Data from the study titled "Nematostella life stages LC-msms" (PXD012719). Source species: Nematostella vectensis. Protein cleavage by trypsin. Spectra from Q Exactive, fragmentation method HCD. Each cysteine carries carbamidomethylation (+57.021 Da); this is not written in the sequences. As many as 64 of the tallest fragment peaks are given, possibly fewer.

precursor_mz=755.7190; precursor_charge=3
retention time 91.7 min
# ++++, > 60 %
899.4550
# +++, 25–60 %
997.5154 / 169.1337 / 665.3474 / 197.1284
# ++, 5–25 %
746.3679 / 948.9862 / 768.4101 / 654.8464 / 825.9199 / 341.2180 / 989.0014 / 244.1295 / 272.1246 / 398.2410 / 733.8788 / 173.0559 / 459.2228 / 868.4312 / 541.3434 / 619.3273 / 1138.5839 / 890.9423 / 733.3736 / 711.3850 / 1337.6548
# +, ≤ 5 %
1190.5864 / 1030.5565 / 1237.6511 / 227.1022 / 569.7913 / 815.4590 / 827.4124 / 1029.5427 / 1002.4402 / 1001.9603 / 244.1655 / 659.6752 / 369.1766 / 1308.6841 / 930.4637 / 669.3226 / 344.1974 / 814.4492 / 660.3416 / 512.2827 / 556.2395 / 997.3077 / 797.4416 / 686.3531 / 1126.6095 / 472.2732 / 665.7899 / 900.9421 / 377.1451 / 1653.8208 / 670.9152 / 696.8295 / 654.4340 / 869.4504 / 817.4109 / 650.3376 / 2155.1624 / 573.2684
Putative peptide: N[Deamidated]GVPVFDNLAVNRPCVNGPPK (98%)
Modifications: deamidation on N1
Molecular formula: C99H157N29O30S
Share of listed intensity explained: 81%
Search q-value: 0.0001
From protein: 3-keto-disaccharide hydrolase domain-containing protein (NEMVEDRAFT_v1g246689, A7SQ30)
Taxon: Nematostella vectensis
Measured neutral mass: 2264.135 Da
Fragment matches:
m/z 169.1337: int. VP-CO
m/z 173.0559: b2
m/z 197.1284: int. VP
m/z 244.1295: a3
m/z 244.1655: y2
m/z 272.1246: b3
m/z 341.2180: y3
m/z 344.1974: int. PVF
m/z 369.1766: b4
m/z 377.1451: int. FDN
m/z 398.2410: y4
m/z 459.2228: int. PVFD
m/z 512.2827: y5
m/z 569.7913: y10++
m/z 573.2684: int. PVFDN
m/z 619.3273: y11++
m/z 654.8464: y12++
m/z 665.3474: y18+++
m/z 686.3531: int. PVFDNL
m/z 711.3850: y13++
m/z 768.4101: y14++
m/z 817.4109: y15-NH3++
m/z 825.9199: y15++
m/z 868.4312: y8
m/z 890.9423: y16-NH3++
m/z 899.4550: y16++
m/z 948.9862: y17++
m/z 989.0014: y18-NH3++
m/z 997.5154: y18++
m/z 1138.5839: y10
m/z 1237.6511: y11
m/z 1308.6841: y12